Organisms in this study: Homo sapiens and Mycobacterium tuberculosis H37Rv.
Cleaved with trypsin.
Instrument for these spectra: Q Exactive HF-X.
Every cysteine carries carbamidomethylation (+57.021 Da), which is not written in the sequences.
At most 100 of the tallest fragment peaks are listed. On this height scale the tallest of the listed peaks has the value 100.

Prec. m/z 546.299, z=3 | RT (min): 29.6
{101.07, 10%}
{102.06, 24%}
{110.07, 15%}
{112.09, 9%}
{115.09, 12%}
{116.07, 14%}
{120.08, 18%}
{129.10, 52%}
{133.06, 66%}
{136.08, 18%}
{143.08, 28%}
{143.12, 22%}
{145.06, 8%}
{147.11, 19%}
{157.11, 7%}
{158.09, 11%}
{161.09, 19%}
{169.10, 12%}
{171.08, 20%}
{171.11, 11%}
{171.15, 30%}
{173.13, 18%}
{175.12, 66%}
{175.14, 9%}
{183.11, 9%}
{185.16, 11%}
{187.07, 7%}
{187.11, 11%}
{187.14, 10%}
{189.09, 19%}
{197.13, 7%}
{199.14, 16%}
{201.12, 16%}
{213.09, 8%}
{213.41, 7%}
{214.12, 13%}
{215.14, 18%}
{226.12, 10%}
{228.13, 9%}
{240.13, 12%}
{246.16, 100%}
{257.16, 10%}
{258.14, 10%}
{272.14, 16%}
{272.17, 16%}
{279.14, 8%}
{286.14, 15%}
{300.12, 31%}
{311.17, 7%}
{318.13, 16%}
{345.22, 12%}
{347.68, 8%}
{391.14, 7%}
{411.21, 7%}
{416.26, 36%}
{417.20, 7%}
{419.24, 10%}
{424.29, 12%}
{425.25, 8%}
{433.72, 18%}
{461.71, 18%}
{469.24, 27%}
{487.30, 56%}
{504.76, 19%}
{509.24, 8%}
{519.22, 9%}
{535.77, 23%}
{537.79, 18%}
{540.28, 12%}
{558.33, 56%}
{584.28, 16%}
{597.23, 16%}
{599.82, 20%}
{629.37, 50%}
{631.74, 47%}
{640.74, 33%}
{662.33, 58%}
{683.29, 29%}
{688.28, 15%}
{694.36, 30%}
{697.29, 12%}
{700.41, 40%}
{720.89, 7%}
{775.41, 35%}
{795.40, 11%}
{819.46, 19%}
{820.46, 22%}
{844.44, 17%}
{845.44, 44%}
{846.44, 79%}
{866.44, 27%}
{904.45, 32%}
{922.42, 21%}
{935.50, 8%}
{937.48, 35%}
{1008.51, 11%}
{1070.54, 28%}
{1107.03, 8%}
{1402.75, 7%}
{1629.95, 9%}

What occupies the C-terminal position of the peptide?
Arginine, R.

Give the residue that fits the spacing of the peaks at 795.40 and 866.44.
The distance between the peaks is 71.04, which fits the residue mass of alanine (A), 71.04.

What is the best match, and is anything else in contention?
{"KAPQPDSAAAAAAAAAVR": 0.99}

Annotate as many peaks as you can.
175.12 y1, 487.30 y5, 558.33 y6, 629.37 y7, 700.41 y8, 416.26 y4, 937.48 b10, 300.12 internal PDS, 866.44 b9, 469.24 b10++, 504.76 b11++, 433.72 b9++, 214.12 internal AAA, 540.28 b12++, 345.22 y3, 795.40 b8, 158.09 y1-NH3, 1008.51 b11, 101.07 immonium Q, 257.16 y2-NH3, 183.11 b2-NH3, 112.09 immonium R-NH3, 425.25 b4, 157.11 y1-H2O
Probably co-isolated: STELDQFPR (2+, m/z 546.77): 189.09 b2, 272.17 y2, 318.13 b3, 419.24 y3, 662.33 y5, 775.41 y6, 904.45 y7